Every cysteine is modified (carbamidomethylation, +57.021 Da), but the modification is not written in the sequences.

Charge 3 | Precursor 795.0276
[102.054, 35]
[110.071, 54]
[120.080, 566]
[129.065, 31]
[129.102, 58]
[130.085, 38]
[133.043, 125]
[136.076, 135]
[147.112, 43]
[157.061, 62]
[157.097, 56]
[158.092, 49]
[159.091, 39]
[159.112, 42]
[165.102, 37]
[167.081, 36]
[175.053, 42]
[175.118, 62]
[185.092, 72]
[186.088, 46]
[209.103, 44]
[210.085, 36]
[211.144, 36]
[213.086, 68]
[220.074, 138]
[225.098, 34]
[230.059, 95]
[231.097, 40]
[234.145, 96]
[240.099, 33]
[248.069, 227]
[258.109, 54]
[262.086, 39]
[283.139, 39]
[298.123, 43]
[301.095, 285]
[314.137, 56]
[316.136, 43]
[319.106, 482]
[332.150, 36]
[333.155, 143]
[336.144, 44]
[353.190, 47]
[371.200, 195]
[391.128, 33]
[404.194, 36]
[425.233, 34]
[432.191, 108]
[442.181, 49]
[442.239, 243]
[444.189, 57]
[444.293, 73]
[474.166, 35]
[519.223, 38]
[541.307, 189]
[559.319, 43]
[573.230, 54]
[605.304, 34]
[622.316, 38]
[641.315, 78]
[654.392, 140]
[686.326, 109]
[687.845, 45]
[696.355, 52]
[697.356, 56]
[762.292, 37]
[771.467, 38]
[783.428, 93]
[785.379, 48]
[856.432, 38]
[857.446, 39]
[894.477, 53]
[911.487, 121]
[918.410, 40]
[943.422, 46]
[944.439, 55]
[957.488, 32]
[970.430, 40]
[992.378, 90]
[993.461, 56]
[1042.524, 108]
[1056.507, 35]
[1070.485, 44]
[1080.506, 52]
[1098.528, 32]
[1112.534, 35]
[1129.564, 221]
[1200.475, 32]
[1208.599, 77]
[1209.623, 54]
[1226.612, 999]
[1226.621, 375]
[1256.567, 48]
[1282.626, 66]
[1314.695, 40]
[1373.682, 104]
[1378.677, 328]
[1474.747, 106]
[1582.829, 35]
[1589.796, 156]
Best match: CSALSCTETFPSMQELVAHSK
Estimated probability: 99%
Monoisotopic mass: 2382.0654 Da
Error: -1.9 ppm
Share of listed intensity explained: 57%
Cleavages seen: 17 of 20
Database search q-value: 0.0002
Neutral mass: 2382.061 Da
Order not fixed by the main ion series: C1-S2, C6-E8
Peak assignments:
mz,ion
102.054,Imm-E
110.071,Imm-H
120.080,Imm-F
129.102,y1-H2O
130.085,y1-NH3
133.043,a1
147.112,y1
157.097,PS-CO internal
167.081,PS-H2O internal
185.092,PS internal
209.103,AH internal
213.086,TE-H2O internal
220.074,a2
225.098,HS internal
230.059,b2-H2O
231.097,TE internal
234.145,y2
240.099,QE-H2O internal
248.069,b2
258.109,QE internal
262.086,CT internal
301.095,b3-H2O
319.106,b3
353.190,y3-H2O
371.200,y3
391.128,CTE internal
404.194,a4
432.191,b4
442.239,y4
444.189,PSMQ internal
519.223,b5
541.307,y5
573.230,PSMQE internal
605.304,y11-NH3(2+)
654.392,y6
762.292,b7-H2O
783.428,y7
894.477,y8-NH3
911.487,y8
992.378,b9-H2O
1042.524,y9
1112.534,y10-NH3
1129.564,y10
1208.599,y11-H2O
1226.621,y11
1373.682,y12
1474.747,y13

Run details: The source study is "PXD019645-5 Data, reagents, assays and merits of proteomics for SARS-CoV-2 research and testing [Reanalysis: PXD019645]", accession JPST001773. The proteins underwent trypsin digestion. These spectra were measured on Orbitrap Fusion Lumos.